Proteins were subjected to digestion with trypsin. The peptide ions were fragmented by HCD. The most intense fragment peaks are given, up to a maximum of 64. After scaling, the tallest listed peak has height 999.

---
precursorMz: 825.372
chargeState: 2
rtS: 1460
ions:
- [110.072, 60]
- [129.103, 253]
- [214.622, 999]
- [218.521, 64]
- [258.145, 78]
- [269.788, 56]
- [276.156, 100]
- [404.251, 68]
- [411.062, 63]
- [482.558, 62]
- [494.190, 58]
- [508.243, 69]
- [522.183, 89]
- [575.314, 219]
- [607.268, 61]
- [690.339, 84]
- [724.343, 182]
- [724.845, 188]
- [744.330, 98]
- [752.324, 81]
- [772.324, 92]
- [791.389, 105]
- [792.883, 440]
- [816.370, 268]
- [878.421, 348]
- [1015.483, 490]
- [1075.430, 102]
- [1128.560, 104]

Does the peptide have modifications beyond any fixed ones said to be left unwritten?
Yes, modified as follows: deamidation on N10.

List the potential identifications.
SDGDFLHSTN[Deamidated]GNKEK
Certainty: very strong

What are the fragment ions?
ion	m/z
y(2)	276.156
y(3)	404.251
y(5)	575.314
y(6)	690.339
y(7)	791.389
y(8)	878.421
y(9)	1015.483
y(9) 2+	508.243
y(10)	1128.560
y(13) 2+	724.343
b(5)	522.183
b(7)	772.324
b(10)	1075.430
b(14) 2+	752.324
y(1)-H2O	129.103
y(2)-H2O	258.145
a(5)	494.190
a(7)	744.330
precursor-H2O 2+	816.370
H immonium	110.072
y(13) 2+ isotope	724.845